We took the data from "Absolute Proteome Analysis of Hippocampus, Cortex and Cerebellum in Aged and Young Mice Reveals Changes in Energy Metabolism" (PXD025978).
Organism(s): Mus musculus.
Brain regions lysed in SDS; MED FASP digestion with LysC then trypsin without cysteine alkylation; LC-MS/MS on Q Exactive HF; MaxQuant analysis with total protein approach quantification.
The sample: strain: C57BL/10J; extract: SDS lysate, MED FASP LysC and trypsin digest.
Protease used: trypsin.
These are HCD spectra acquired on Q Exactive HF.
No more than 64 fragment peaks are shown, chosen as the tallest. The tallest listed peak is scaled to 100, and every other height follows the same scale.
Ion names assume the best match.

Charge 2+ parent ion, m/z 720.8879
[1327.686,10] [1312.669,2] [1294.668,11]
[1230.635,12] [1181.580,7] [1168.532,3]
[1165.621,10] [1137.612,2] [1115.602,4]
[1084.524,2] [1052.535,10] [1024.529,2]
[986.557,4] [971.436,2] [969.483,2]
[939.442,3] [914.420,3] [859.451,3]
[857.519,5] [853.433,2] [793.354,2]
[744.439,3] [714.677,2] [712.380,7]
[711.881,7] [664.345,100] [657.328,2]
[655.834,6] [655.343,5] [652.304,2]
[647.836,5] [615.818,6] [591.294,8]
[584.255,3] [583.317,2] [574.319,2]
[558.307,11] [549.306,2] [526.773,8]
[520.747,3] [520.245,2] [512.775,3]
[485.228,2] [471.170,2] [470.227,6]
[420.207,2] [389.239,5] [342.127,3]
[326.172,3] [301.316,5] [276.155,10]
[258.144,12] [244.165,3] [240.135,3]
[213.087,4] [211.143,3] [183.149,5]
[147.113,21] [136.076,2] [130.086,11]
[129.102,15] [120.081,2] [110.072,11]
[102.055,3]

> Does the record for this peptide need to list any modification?
No, nothing to report.

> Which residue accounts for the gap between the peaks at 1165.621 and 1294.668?
The separation is 129.047, consistent with glutamate (E) at residue mass 129.043.

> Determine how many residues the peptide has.
12 residues long.

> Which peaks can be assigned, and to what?
imm(E) = 102.055, y1-H2O = 129.102, y1-NH3 = 130.086, y1 = 147.113, a2 = 183.149, b2 = 211.143, PD internal = 213.087, y2-H2O = 258.144, y2 = 276.155, b3 = 326.172, PDE internal = 342.127, y3 = 389.239, PDEE internal = 471.170, b9^2 = 526.773, y9-H2O^2 = 549.306, y9^2 = 558.307, b10^2 = 583.317, b5 = 584.255, y10^2 = 615.818, b11^2 = 647.836, y11-H2O^2 = 655.343, y11-NH3^2 = 655.834, y11^2 = 664.345, parent-H2O^2 = 711.881, parent-NH3^2 = 712.380, y6 = 744.439, b7 = 853.433, y7 = 857.519, y8 = 986.557, b9 = 1052.535, y9 = 1115.602, b10 = 1165.621, y10 = 1230.635, b11 = 1294.668, y11 = 1327.686

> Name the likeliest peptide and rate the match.
1. IPDEELRQALEK	0.99

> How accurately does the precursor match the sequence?
The calculated m/z is 720.8883, so the error is -0.5 ppm.

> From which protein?
Endophilin-A2 (Sh3gl1, Q62419), residues 178 to 189 (not unique: other genes encoding it, 1).

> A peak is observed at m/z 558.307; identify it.
m/z 558.307: y9^2, the last 9 residues (EELRQALEK), charge 2+.

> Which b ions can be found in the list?
b2, b3, b5, b7, b9, b10 and b11.